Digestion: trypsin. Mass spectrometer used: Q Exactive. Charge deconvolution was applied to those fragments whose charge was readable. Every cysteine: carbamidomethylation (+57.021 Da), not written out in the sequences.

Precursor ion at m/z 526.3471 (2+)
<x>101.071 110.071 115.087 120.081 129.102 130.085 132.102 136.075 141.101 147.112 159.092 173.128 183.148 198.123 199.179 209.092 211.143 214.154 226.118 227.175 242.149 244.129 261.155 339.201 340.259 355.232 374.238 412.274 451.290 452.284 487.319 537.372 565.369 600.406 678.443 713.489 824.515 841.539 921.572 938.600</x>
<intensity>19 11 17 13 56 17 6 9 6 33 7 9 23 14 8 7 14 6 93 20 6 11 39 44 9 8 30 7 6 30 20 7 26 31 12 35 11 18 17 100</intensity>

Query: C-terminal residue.
Lysine (K)

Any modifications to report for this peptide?
Nope.

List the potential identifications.
1. LPQILILNK: confident, 99%

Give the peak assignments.
ion	m/z
imm. Q	101.071
y1-H2O	129.102
y1-NH3	130.085
y1	147.112
a2	183.148
internal-PQ-CO	198.123
internal-IL-CO	199.179
b2	211.143
internal-QI-CO	214.154
internal-PQ	226.118
internal-IL	227.175
internal-QI	242.149
y2-NH3	244.129
y2	261.155
b3	339.201
internal-ILI	340.259
internal-QIL	355.232
y3	374.238
b4	452.284
y4	487.319
a5	537.372
b5	565.369
y5	600.406
y6	713.489
y7-NH3	824.515
y8-NH3	921.572
y8	938.600

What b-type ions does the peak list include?
b2, b3, b4 and b5.